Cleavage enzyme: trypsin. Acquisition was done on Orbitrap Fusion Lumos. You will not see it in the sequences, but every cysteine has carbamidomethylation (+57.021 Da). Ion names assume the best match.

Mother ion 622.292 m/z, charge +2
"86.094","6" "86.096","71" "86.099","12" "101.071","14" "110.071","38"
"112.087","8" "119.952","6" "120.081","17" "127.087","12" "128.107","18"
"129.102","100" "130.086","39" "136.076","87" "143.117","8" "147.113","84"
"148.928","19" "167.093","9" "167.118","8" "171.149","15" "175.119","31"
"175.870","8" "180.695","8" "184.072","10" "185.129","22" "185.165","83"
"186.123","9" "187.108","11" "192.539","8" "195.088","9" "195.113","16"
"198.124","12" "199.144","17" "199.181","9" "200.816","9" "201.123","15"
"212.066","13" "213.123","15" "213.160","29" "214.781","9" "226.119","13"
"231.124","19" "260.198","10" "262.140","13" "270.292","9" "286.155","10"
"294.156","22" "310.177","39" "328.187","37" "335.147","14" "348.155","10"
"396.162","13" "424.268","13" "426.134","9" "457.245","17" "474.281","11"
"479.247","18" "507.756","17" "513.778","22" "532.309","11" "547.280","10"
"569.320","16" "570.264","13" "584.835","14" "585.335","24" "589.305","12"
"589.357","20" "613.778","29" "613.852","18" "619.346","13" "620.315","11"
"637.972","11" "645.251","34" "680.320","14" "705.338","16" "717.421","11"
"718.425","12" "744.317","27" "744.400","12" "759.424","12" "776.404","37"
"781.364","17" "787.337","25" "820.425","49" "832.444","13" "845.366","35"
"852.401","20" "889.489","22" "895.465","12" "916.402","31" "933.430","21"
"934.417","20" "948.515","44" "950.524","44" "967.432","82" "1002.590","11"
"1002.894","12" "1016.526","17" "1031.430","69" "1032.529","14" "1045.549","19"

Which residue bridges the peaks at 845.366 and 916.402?
Gap: 71.036 | Match: alanine (A) | Residue mass: 71.037

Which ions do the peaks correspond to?
86.096,imm(L/I)
112.087,imm(R-NH3)
136.076,imm(Y)
175.119,y1
185.165,a2
213.160,b2
310.177,b3-H2O
328.187,b3
335.147,y2
613.778,p-NH3++
645.251,y4
680.320,y5-CH4SO
744.317,y5
744.400,b7-H2O
781.364,y6-CH4SO
845.366,y6
852.401,y7-CH4SO
916.402,y7
967.432,y8-CH4SO
1031.430,y8

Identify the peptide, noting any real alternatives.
{"IVDATVYM[Oxidation]CR": "90%", "NDGHSLYFYK": "5%"}
More than one sequence is compatible with the scan.